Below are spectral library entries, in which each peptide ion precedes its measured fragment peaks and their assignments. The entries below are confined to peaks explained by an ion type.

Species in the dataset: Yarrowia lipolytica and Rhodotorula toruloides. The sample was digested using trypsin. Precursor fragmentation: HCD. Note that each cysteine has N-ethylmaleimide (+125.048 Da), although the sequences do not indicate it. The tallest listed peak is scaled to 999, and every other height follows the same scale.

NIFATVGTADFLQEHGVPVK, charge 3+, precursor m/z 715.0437
-----
	peak 120.080 I=128 [imm F]
	peak 147.112 I=60 [y1]
	peak 200.138 I=912 [a2]
	peak 219.113 I=32 [int(FA)]
	peak 228.133 I=299 [b2]
	peak 302.150 I=68 [int(FAT-H2O)]
	peak 320.160 I=96 [int(FAT)]
	peak 343.234 I=399 [y3]
	peak 375.202 I=159 [b3]
	peak 446.239 I=60 [b4]
	peak 499.317 I=48 [y5]
	peak 577.324 I=39 [y10^2]
	peak 628.343 I=53 [b6-H2O]
	peak 636.379 I=68 [y6]
	peak 670.358 I=81 [y12^2]
	peak 720.881 I=82 [y13^2]
	peak 740.380 I=74 [y14-H2O^2]
	peak 749.389 I=466 [y14^2]
	peak 765.423 I=49 [y7]
	peak 798.922 I=285 [y15^2]
	peak 840.442 I=55 [y16-H2O^2]
	peak 849.446 I=357 [y16^2]
	peak 875.956 I=87 [y17-H2O^2]
	peak 884.969 I=424 [y17^2]
	peak 893.481 I=140 [y8]
	peak 949.495 I=234 [y18-H2O^2]
	peak 958.500 I=999 [y18^2]
	peak 1006.563 I=133 [y9]
	peak 1153.638 I=105 [y10]
	peak 1268.666 I=174 [y11]
	peak 1339.708 I=107 [y12]
	peak 1440.756 I=103 [y13]
	peak 1497.776 I=213 [y14]
	peak 1596.838 I=47 [y15]
-----
Est. probability: 99%